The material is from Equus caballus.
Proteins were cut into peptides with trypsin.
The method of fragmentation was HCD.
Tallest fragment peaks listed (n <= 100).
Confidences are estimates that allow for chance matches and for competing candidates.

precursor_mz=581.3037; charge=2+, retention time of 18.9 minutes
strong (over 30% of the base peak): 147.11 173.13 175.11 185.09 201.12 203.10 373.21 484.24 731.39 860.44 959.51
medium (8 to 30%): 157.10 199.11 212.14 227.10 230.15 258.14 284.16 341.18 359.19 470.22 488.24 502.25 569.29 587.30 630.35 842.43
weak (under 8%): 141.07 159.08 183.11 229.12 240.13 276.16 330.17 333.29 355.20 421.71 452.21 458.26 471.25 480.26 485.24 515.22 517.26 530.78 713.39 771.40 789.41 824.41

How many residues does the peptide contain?
Number of residues: 10.

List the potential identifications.
TTVETKEPEK - 0.99

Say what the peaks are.
147.11 -> y1, 173.13 -> int(TV-CO), 175.11 -> a2, 183.11 -> int(TV-H2O), 185.09 -> b2-H2O, 199.11 -> int(EP-CO), 201.12 -> int(TV), 203.10 -> b2, 212.14 -> int(TK-H2O), 227.10 -> int(EP), 229.12 -> int(VE), 230.15 -> int(TK), 258.14 -> y2-H2O, 276.16 -> y2, 284.16 -> b3-H2O, 330.17 -> int(TVE), 341.18 -> int(ETK-H2O), 355.20 -> y3-H2O, 359.19 -> int(ETK), 373.21 -> y3, 421.71 -> y7-H2O^2, 458.26 -> int(VETK), 471.25 -> y8-H2O^2, 480.26 -> y8^2, 484.24 -> y4-H2O, 488.24 -> int(ETKE), 502.25 -> y4, 530.78 -> y9^2, 630.35 -> y5, 713.39 -> y6-H2O, 731.39 -> y6, 771.40 -> b7-H2O, 789.41 -> b7, 842.43 -> y7-H2O, 860.44 -> y7, 959.51 -> y8

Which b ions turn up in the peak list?
b2 and b7.

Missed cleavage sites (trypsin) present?
Yes, 1: after K6.